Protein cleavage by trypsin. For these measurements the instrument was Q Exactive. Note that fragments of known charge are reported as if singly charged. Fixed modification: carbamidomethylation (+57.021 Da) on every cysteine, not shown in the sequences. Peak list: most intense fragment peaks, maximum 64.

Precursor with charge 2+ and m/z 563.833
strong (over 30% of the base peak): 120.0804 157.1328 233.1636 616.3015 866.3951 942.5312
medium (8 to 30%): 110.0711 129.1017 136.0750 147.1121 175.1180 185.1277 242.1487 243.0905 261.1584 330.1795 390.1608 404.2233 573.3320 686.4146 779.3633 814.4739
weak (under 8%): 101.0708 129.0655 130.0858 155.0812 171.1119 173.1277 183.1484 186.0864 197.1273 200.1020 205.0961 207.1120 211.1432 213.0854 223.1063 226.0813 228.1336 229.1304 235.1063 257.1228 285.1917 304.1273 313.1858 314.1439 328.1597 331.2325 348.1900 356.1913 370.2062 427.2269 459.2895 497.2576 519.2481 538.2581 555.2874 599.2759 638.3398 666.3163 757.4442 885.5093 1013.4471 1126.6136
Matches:
1. AIGAGALNQAIK (prob. 0.99)
Mods: none | Calculated monoisotopic mass: 1125.6506 Da | Residues the ladder does not order: A1-I2, A10-I11
Fragment assignments: 147.1121 y(1), 331.2325 y(3), 459.2895 y(4), 573.3320 y(5), 686.4146 y(6), 814.4739 y(8), 885.5093 y(9), 942.5312 y(10), 185.1277 b(2), 242.1487 b(3), 313.1858 b(4), 370.2062 b(5), 129.1017 y(1)-H2O, 130.0858 y(1)-NH3, 157.1328 a(2), 285.1917 a(4), 186.0864 GAG internal, 200.1020 AGA internal, 257.1228 GAGA internal, 314.1439 NQA internal, 356.1913 LNQ internal, 427.2269 ALNQ internal, 101.0708 immonium Q